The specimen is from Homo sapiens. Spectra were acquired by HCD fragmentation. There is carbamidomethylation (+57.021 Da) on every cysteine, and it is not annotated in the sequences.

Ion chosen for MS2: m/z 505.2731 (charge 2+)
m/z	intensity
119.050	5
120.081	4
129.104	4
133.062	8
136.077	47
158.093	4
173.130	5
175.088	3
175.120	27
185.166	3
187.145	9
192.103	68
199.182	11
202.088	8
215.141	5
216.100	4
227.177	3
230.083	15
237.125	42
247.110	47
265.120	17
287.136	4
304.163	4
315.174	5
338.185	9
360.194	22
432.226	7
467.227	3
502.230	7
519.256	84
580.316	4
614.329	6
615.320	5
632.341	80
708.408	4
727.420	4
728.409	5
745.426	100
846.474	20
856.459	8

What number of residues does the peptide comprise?
A total of 8 residues.

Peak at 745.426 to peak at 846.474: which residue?
gap=101.048; residue=threonine (T); residue mass=101.048

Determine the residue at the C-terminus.
The residue is arginine (R).

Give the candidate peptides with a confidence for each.
YTLLSQER, near certain

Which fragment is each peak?
136.077 -> Y immonium | 158.093 -> y1-NH3 | 175.120 -> y1 | 187.145 -> int(TL-CO) | 199.182 -> int(LL-CO) | 215.141 -> int(TL) | 216.100 -> int(SQ) | 227.177 -> int(LL) | 237.125 -> a2 | 247.110 -> b2-H2O | 265.120 -> b2 | 287.136 -> y2-NH3 | 304.163 -> y2 | 360.194 -> b3-H2O | 432.226 -> y3 | 502.230 -> y4-NH3 | 519.256 -> y4 | 614.329 -> y5-H2O | 615.320 -> y5-NH3 | 632.341 -> y5 | 727.420 -> y6-H2O | 745.426 -> y6 | 846.474 -> y7

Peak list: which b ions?
b2.

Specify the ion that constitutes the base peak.
The signal at m/z 745.426 corresponds to y6, namely the last 6 residues (LLSQER), charge 1+.